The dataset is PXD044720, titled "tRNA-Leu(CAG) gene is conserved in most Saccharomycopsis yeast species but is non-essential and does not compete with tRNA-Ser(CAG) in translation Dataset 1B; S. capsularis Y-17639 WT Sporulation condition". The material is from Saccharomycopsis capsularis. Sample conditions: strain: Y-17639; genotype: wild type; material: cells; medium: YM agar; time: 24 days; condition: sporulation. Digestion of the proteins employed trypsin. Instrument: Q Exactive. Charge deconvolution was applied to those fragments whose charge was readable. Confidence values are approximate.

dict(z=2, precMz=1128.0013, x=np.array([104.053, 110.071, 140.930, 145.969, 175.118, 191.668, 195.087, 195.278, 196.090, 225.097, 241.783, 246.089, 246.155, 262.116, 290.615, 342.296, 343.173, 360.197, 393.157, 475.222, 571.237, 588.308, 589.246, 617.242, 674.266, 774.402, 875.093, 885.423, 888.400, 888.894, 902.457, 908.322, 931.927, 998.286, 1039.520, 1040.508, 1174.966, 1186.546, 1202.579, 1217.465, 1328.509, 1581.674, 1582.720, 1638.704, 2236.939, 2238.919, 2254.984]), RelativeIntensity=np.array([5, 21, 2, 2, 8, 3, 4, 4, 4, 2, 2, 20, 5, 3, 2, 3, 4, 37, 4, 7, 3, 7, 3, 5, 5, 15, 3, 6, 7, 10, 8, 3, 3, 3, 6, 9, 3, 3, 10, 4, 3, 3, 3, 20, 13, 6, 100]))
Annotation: -
ID: none found
Precursor neutral mass: 2253.988 Da